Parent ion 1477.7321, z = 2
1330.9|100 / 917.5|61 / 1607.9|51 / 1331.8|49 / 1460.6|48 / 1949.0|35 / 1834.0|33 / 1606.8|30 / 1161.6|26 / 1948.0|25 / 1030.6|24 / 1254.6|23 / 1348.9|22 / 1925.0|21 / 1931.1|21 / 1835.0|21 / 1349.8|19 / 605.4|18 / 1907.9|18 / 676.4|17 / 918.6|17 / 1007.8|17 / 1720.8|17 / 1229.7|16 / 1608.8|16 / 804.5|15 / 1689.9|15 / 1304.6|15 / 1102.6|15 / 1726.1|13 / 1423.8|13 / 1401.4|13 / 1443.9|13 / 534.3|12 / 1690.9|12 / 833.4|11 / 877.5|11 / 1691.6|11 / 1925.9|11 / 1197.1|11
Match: (cam)-GYAVGQFNLNNLEFTQAILQAAEEEK 0.45
Fragment matches: 1330.9: y12, 917.5: y8, 1607.9: b14-NH3, 1331.8: y12 isotope, 1949.0: y17 isotope, 1834.0: y16, 1606.8: y14, 1161.6: y20++, 1948.0: y17, 1030.6: y9, 1254.6: y22++, 1348.9: b12, 1925.0: b17, 1931.1: y17-NH3, 1835.0: y16 isotope, 1349.8: b12 isotope, 605.4: y5, 1907.9: b17-NH3, 676.4: y6, 918.6: y8 isotope, 1007.8: b9, 1229.7: y11, 1608.8: b14-NH3 isotope, 804.5: y7, 1726.1: b15, 534.3: y4, 877.5: b8-NH3, 1925.9: b17 isotope

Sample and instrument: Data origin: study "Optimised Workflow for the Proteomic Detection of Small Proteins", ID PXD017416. Sample species: Bacillus subtilis subsp. subtilis str. 168. The sample: strain: 168 trp+; material: cells; extract: Lys-C digest; method: LTQ Orbitrap Elite, CID. Fragmentation was carried out by CID. Low-resolution MS/MS; allow 0.5 m/z on fragment masses.